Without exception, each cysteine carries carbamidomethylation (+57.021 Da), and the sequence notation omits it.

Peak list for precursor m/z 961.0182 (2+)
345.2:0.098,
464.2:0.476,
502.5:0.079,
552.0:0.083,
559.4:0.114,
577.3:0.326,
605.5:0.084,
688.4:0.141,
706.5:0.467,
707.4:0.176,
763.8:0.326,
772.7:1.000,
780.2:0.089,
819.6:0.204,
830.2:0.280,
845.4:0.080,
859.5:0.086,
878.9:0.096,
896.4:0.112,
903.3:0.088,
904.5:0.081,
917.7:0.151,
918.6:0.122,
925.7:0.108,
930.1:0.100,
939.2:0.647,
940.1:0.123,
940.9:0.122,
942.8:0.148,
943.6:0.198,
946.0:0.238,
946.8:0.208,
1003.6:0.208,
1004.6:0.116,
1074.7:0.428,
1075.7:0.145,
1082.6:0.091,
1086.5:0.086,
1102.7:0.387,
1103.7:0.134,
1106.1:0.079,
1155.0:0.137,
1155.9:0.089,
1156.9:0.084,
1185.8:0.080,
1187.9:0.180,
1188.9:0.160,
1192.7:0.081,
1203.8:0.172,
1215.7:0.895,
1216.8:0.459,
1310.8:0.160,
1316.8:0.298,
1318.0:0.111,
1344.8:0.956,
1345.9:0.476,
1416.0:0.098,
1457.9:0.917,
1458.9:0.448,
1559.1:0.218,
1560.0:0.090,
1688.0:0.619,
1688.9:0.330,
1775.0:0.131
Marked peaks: 464.2 y4, 577.3 y5 +I, 706.5 y6 +E, 819.6 y7 +I, 1074.7 y9 +RV, 1203.8 y10 +E, 1316.8 y11 +L, 1416.0 y12 +V, 772.7 y13++ +Q, 830.2 y14++ +D, 605.5 b5, 1003.6 b8 +LER, 502.5 b8++, 1102.7 b9 +V, 552.0 b9++, 1215.7 b10 +I, 1344.8 b11 +E, 1457.9 b12 +I, 1559.1 b13 +T, 780.2 b13++, 1688.0 b14 +E, 1775.0 b15 +S, 345.2 y3-H2O, 559.4 y5-H2O, 688.4 y6-H2O, 1185.8 y10-H2O, 707.4 y6 iso1, 1004.6 b8 iso1, 1075.7 y9 iso1, 1103.7 b9 iso1, 1216.8 b10 iso1, 1345.9 b11 iso1, 1458.9 b12 iso1, 1560.0 b13 iso1, 1688.9 b14 iso1
Assignment: VYDQVLERVIEITESK (very strong)
Modifications: none | Elemental formula: C85H141N21O29 | Intensity explained: 72% | Source protein: 1-pyrroline-5-carboxylate dehydrogenase 2 (putC, P94391) | Position in protein: 332-347 | Taxon: Bacillus subtilis

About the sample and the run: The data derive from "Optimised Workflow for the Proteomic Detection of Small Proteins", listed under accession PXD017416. The sample comes from Bacillus subtilis subsp. subtilis str. 168. The sample: strain: 168 trp+; material: cells; extract: Lys-C digest; method: LTQ Orbitrap Elite, CID. Precursor fragmentation: CID. Fragment m/z values are accurate only to about 0.5.